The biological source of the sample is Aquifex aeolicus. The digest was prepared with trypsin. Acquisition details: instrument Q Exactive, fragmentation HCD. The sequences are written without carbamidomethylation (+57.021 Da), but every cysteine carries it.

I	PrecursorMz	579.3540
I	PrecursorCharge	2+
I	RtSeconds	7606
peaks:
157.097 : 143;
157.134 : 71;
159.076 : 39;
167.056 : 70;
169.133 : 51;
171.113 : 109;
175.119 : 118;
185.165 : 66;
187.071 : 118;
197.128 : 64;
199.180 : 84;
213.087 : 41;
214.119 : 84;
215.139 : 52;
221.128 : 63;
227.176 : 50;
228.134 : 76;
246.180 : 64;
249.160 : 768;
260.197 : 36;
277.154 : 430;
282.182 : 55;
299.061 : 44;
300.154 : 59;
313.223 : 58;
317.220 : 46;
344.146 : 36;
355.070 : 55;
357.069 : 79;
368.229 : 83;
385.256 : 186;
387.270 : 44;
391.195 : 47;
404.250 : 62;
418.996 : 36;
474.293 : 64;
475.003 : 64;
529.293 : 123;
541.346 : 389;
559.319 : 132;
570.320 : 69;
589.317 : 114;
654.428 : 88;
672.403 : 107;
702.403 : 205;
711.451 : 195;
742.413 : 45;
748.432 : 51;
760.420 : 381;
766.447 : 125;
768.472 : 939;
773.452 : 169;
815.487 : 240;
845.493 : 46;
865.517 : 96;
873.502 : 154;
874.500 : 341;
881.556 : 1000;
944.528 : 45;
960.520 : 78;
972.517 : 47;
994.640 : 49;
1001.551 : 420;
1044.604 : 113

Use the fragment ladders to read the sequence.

The precursor at m/z 579.3540 with charge 2+ has a neutral mass of 1156.693 Da.

The y series goes from the C-terminus, and its starting value is water plus a proton (19.018):
y1 175.119: +156.101 = R
y3 385.256: +210.137 = a mass that would fit L/I + P
y? 541.346: +156.090 = a mass that would fit R, or G + V
y? 654.428: +113.082 = L/I
y? 711.451: +57.023 = G
y? 768.472: +57.021 = G
y? 881.556: +113.084 = L/I
y? 994.640: +113.084 = L/I
End of the y ladder to MH+: 163.06 = Y

b ladder (N-terminus first), start = proton (1.007):
b2 277.154: +276.147 = a mass that would fit L/I + Y
b? 773.452: +496.298 = a gap (residues unknown)
Taking water and the last b ion from MH+ leaves 366.24 = a gap (residues unknown)

Reading, N- to C-terminus: YLLGGL[gap 156.090][gap 210.137]R (unresolved stretches are given as masses). L is written for L/I.

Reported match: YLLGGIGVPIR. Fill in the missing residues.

GV weighs 156.090, for the gap of 156.090.
PI weighs 210.137, for the gap of 210.137.
Whole peptide: calculated 1156.697 Da, measured 1156.693.

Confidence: 0.99
Identified fragments: 175.12 -> y1, 385.26 -> y3, 541.35 -> y5, 654.43 -> y6, 711.45 -> y7, 768.47 -> y8, 881.56 -> y9, 994.64 -> y10, 277.15 -> b2, 773.45 -> b8, 368.23 -> y3-NH3, 249.16 -> a2, 169.13 -> internal VP-CO, 171.11 -> internal LG, 197.13 -> internal VP, 199.18 -> internal LL-CO, 227.18 -> internal LL, 228.13 -> internal LGG
Probable second peptide in the scan: GVGELLDEVVK, 2+, precursor 579.33. Ions: 157.10 -> b2, 214.12 -> b3, 246.18 -> y2, 474.29 -> y4, 589.32 -> y5, 702.40 -> y6, 815.49 -> y7, 944.53 -> y8, 1001.55 -> y9